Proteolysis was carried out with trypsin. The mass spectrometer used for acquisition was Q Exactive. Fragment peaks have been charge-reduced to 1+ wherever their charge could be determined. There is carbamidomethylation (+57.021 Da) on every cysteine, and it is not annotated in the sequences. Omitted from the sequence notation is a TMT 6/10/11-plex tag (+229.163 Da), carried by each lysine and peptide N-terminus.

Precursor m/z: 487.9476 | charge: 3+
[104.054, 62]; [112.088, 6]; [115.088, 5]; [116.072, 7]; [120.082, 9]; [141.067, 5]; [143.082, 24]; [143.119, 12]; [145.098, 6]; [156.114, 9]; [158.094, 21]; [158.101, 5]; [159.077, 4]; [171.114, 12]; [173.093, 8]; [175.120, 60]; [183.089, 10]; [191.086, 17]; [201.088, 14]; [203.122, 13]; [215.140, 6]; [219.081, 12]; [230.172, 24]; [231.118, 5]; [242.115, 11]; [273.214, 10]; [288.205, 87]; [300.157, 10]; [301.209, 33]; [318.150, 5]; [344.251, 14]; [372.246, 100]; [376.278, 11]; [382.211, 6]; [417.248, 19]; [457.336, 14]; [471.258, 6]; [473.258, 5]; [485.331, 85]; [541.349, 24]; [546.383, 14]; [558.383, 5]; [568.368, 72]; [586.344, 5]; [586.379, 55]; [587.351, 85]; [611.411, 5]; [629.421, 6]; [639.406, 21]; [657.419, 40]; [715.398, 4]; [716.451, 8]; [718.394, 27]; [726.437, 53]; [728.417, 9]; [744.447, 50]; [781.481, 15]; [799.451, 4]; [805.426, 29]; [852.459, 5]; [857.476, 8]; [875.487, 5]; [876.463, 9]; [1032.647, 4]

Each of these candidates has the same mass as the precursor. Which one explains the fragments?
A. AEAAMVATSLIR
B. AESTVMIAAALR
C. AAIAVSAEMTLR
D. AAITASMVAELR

D (AAITASMVAELR).

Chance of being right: 0.99
Fragment assignments: 175.120 [y1], 288.205 [y2], 417.248 [y3], 587.351 [y5], 718.394 [y6], 805.426 [y7], 876.463 [y8], 301.209 [b1], 372.246 [b2], 485.331 [b3], 586.379 [b4], 657.419 [b5], 744.447 [b6], 875.487 [b7], 158.094 [y1-17], 471.258 [y4-17], 568.368 [b4-18], 639.406 [b5-18], 726.437 [b6-18], 857.476 [b7-18], 273.214 [a1], 344.251 [a2], 457.336 [a3], 558.383 [a4], 629.421 [a5], 716.451 [a6], 141.067 [int(AS-18)], 143.119 [int(VA-28)], 145.098 [int(TA-28)], 159.077 [int(AS)], 171.114 [int(VA)], 173.093 [int(TA)], 191.086 [int(SM-28)], 201.088 [int(AE)], 203.122 [int(MV-28)], 215.140 [int(IT)], 219.081 [int(SM)], 231.118 [int(MV)], 300.157 [int(VAE)], 318.150 [int(SMV)], 104.054 [Imm-M], 112.088 [Imm-R-17], 230.172 [cleaved tag]